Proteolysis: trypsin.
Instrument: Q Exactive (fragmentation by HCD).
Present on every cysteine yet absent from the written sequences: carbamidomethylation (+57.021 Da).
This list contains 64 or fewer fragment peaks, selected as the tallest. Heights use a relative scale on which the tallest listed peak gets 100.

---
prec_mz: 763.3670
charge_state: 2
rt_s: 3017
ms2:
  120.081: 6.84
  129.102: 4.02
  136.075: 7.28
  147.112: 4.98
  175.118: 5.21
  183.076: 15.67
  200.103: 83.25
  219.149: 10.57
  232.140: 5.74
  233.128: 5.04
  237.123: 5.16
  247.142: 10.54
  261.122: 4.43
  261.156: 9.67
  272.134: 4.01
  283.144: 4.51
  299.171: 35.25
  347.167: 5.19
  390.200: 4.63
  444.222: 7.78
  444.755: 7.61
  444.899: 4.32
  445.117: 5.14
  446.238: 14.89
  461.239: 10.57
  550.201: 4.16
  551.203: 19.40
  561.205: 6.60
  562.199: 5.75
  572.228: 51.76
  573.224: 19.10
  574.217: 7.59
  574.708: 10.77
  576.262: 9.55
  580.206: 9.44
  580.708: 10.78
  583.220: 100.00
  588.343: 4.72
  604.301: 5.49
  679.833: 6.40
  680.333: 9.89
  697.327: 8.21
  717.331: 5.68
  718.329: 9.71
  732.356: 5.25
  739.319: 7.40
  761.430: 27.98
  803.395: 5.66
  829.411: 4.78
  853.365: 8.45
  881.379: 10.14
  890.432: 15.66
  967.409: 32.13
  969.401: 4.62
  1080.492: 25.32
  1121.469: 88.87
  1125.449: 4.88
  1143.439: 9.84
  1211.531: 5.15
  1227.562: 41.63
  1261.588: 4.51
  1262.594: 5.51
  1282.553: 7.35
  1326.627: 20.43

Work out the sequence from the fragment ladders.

The precursor has m/z 763.3670 and charge 2+, which gives a neutral mass of 1524.719 Da.

The y series goes from the C-terminus, and its starting value is water plus a proton (19.018):
y1 147.112: +128.094 = K
y2 261.156: +114.044 = N
y3 390.200: +129.044 = E
y4 461.239: +71.039 = A
y5 576.262: +115.023 = D
y6 739.319: +163.057 = Y
y7 853.365: +114.046 = N
y8 967.409: +114.044 = N
y9 1080.492: +113.083 = L/I
y10 1227.562: +147.070 = F
y11 1326.627: +99.065 = V
Delta (MH+ - last y): 199.10 = maybe A + Q; order not shown

b series read N-terminus first; origin at a proton (1.007):
b2 200.103: +199.096 = maybe A + Q; order not shown
b3 299.171: +99.068 = V
b4 446.238: +147.067 = F

What the steps support is {199.096}VFLNNYDAENK; they leave the rest open. L is written for L/I.

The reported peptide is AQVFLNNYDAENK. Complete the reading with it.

Gap 199.096 -> AQ (199.096)
Its calculated mass is 1524.721 Da, and the precursor gives 1524.719.

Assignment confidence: 99%
Marked peaks: 200.103 b2; 1227.562 y10; 299.171 b3; 967.409 y8; 1080.492 y9; 1326.627 y11; 183.076 b2-NH3; 446.238 b4; 461.239 y4; 261.156 y2; 576.262 y5; 853.365 y7; 739.319 y6; 136.075 imm. Y; 120.081 imm. F; 147.112 y1; 390.200 y3; 129.102 y1-H2O